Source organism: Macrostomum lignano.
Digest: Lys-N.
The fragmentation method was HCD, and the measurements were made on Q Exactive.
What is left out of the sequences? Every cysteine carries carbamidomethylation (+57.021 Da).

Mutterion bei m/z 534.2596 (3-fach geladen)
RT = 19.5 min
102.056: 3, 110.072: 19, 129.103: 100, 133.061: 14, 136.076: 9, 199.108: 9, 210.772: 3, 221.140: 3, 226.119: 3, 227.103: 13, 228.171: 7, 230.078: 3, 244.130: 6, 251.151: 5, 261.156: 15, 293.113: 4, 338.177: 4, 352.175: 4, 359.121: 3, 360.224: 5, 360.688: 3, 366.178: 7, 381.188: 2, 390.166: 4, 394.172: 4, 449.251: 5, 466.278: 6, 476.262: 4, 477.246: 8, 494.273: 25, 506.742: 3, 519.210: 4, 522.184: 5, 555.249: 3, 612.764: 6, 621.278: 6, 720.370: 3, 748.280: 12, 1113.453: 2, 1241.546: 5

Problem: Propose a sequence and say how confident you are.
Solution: KDLHPEYENDVKN (99%)

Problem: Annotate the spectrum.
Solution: 133.061 = y1 +N | 261.156 = y2 +K | 360.224 = y3 +V | 244.130 = b2 +KD | 494.273 = b4 +LH | 720.370 = b6 +PE | 360.688 = b6 2+ | 506.742 = b8 2+ +YE | 1241.546 = b10 +ND | 621.278 = b10 2+ | 226.119 = b2-H2O | 227.103 = b2-NH3 | 476.262 = b4-H2O | 477.246 = b4-NH3 | 352.175 = b6-NH3 2+ | 555.249 = b9-NH3 2+ | 612.764 = b10-NH3 2+ | 466.278 = a4 | 228.171 = internal-VK | 230.078 = internal-ND | 251.151 = internal-LH | 293.113 = internal-EY | 359.121 = internal-END | 366.178 = internal-DLH | 390.166 = internal-PEY | 519.210 = internal-PEYE | 522.184 = internal-YEND | 748.280 = internal-PEYEND | 102.056 = imm(E) | 110.072 = imm(H) | 136.076 = imm(Y)

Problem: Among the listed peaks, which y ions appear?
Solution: y1, y2 and y3.

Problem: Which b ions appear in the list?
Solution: b2, b4, b6, b8 and b10.

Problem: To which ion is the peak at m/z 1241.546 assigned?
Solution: The peak at m/z 1241.546 comes from b10, that is, the first 10 residues (KDLHPEYEND), charge 1+.